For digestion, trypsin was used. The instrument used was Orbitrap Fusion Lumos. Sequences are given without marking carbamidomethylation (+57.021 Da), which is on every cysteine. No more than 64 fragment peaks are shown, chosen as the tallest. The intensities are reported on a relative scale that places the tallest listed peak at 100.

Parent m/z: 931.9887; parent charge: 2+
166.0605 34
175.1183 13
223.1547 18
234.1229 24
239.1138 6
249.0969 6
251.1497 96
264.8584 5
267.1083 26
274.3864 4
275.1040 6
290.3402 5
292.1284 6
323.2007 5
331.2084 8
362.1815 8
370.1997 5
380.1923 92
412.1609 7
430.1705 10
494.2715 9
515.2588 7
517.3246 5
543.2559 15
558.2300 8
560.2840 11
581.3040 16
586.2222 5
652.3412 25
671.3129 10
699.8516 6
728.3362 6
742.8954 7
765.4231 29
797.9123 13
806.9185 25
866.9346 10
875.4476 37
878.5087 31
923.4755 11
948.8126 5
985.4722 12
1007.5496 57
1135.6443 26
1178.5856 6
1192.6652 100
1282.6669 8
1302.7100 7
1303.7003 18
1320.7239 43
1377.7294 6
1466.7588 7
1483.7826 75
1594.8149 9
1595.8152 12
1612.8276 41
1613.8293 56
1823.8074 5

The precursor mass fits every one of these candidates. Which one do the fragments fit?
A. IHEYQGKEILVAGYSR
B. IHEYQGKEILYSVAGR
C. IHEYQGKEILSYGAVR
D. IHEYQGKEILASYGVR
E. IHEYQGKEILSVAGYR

D. The b and y ion matches total 18 for A, 18 for B, 18 for C, 22 for D and 18 for E.

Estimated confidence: 0.99
Fragment annotation:
ion	m/z
y(1)	175.1183
a(2)	223.1547
int. HE-CO	239.1138
int. HE-H2O	249.0969
b(2)	251.1497
int. HE	267.1083
int. YQ	292.1284
y(3)	331.2084
b(3)-H2O	362.1815
b(3)	380.1923
int. HEY-H2O	412.1609
int. HEY	430.1705
y(4)	494.2715
a(4)	515.2588
b(4)	543.2559
int. HEYQ	558.2300
y(5)	581.3040
y(6)	652.3412
b(5)	671.3129
b(6)	728.3362
y(7)	765.4231
y(14)-H2O(2+)	797.9123
y(14)(2+)	806.9185
y(15)-NH3(2+)	866.9346
y(15)(2+)	875.4476
y(8)	878.5087
parent-NH3(2+)	923.4755
b(8)	985.4722
y(9)	1007.5496
y(10)	1135.6443
y(11)	1192.6652
b(11)	1282.6669
y(12)-H2O	1302.7100
y(12)-NH3	1303.7003
y(12)	1320.7239
y(13)-NH3	1466.7588
y(13)	1483.7826
y(14)-H2O	1594.8149
y(14)-NH3	1595.8152
y(14)	1612.8276
y(14)+i	1613.8293